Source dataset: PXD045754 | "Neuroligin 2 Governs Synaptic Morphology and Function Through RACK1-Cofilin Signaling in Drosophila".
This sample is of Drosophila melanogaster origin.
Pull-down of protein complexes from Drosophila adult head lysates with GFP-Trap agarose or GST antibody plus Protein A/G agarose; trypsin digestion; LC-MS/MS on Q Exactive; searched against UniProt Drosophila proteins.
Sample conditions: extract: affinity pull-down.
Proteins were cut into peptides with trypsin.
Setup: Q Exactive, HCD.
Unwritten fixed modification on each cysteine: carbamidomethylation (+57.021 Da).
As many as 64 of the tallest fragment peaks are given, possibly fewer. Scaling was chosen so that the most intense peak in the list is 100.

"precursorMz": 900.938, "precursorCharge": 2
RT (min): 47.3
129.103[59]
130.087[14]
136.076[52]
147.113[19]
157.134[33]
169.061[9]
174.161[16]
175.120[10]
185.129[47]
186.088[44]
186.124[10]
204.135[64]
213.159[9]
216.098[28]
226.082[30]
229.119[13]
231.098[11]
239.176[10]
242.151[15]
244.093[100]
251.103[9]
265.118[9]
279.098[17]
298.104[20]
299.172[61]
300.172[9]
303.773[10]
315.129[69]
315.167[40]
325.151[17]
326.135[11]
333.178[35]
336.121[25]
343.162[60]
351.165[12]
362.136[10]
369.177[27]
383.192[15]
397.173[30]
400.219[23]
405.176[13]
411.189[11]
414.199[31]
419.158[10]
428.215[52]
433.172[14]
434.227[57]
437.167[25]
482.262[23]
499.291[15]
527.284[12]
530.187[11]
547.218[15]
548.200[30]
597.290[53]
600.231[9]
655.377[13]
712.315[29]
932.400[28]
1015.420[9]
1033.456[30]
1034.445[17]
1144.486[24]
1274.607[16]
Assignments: y1-H2O 129.103, y1-NH3 130.087, imm. Y 136.076, y1 147.113, a2 157.134, b2 185.129, int(AN) 186.088, y2-H2O 186.124, y2 204.135, int(VL) 213.159, int(NE-CO) 216.098, int(NE-H2O) 226.082, int(EV) 229.119, int(TE) 231.098, int(LQ) 242.151, int(NE) 244.093, int(YD-CO) 251.103, int(YT) 265.118, int(YD) 279.098, b3 299.172, int(ANE) 315.129, y3-H2O 315.167, int(NEV-H2O) 325.151, y3 333.178, int(GYD) 336.121, int(NEV) 343.162, a4 400.219, b4-NH3 411.189, int(ANEV) 414.199, b4 428.215, y4 434.227, int(TGYD) 437.167, a5 499.291, b5 527.284, y5 597.290, y6 712.315, y8 932.400, y9 1033.456, y10-NH3 1144.486
Candidates:
- IANEVLQTGYDYTEGK (very high, 99%)
Molecular formula: C79H121N19O29; Theoretical neutral mass: 1799.8578 Da; Explained intensity: 78%; Cleavages seen: 12 of 15; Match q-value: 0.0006; Protein: ATP synthase subunit gamma, mitochondrial (ATPsyngamma, O01666); Neutral mass: 1799.861 Da; Order not fixed by the main ion series: I1-A2, L6-Q7, G9-Y10